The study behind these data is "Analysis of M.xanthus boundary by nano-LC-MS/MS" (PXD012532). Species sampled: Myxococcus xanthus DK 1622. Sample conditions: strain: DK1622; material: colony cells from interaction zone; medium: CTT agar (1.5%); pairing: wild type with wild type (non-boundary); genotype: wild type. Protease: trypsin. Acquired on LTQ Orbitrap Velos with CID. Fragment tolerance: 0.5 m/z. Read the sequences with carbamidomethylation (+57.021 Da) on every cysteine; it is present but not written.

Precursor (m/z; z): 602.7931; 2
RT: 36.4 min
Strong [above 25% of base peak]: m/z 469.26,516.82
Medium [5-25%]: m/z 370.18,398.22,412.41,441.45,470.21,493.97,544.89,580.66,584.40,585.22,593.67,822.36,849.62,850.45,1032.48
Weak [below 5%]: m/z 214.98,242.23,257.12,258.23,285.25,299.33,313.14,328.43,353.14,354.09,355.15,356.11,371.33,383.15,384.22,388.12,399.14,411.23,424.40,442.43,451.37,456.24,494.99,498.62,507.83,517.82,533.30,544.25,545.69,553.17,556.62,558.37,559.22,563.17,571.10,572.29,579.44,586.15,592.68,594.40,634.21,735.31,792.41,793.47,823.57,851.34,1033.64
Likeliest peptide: ATPISTTENDR
Posterior probability: 0.99
Calculated mass: 1203.5731 Da
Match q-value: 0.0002
Protein: Conserved domain protein (MXAN_5024, Q1D2E4)
Residues: 400-410
Order taken from the database: A1-T2, P3-I4, E8-R11
What each peak is: 242.23 is a3; 355.15 is a4; 383.15 is b4; 516.82 is y9 2+; 533.30 is y4; 593.67 is precursor-H2O 2+; 634.21 is y5; 735.31 is y6; 822.36 is y7; 1032.48 is y9; 1033.64 is y9 isotope